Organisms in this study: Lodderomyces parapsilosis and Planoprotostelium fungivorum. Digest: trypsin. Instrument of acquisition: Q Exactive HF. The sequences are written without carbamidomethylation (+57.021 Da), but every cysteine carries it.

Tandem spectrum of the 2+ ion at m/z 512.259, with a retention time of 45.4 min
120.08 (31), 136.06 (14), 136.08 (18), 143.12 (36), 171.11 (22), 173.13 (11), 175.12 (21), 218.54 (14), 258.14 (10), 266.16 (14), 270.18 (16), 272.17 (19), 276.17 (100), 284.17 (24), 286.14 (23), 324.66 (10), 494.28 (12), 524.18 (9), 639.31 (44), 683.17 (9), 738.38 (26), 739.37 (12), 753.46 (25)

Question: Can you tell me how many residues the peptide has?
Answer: Number of residues: 9.

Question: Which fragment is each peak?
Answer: 175.12: y1 +R | 276.17: y2 +T | 639.31: y5 +TFD | 738.38: y6 +V | 286.14: b3 +DGL | 258.14: a3 | 143.12: internal GL-CO | 171.11: internal GL | 270.18: internal GLV | 120.08: immonium F

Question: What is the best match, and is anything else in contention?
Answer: DGLVTFDTR
ID confidence: secure

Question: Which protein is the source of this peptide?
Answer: Type A von Willebrand factor domain-containing protein (PROFUN_05930, A0A2P6N7M5, Planoprotostelium fungivorum), residues 242 to 250; it is shared, with other genes numbering 1.

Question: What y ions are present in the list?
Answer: y1, y2, y5 and y6.

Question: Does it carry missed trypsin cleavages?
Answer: Zero missed sites.